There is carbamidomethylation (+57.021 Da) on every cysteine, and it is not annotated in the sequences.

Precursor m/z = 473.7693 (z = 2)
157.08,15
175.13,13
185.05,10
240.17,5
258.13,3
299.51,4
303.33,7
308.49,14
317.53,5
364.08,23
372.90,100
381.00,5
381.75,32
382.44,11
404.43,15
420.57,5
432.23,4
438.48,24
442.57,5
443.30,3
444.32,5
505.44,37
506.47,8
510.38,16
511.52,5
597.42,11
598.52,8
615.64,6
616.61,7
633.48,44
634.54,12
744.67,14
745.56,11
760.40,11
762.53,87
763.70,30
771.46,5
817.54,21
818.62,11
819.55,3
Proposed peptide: AIEQTTKR (confidence 99%)
Modifications: none
Molecular formula: C39H71N13O14
Mass error: -0.3 ppm
Intensity explained: 71%
Bonds covered: 7 of 7
Source protein: DEAD-box ATP-dependent RNA helicase CshA (cshA, P96614)
Residues: 355-362
Taxon: Bacillus subtilis
Order taken from the database: none
Peak identities: 175.13 y1, 303.33 y2, 404.43 y3, 505.44 y4, 633.48 y5, 317.53 y5^2, 762.53 y6, 381.75 y6^2, 438.48 y7^2, 185.05 b2, 442.57 b4, 615.64 y5-H2O, 308.49 y5-H2O^2, 372.90 y6-H2O^2, 157.08 a2 or y1-H2O, 506.47 y4 M+1, 634.54 y5 M+1, 763.70 y6 M+1

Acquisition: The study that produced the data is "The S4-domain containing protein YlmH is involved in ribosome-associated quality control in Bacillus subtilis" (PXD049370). The sample was obtained from Bacillus subtilis subsp. subtilis str. 168. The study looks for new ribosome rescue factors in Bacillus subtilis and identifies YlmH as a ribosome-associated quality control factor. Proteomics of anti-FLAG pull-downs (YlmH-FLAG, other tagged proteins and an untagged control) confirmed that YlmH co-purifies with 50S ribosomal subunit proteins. Sample conditions: strain: 168; material: cells; medium: LB; extract: anti-FLAG affinity pull-down, in-gel tryptic digest. Proteolytic enzyme: trypsin. For these measurements the instrument was Q Exactive Plus. Low-resolution MS/MS; allow 0.5 m/z on fragment masses.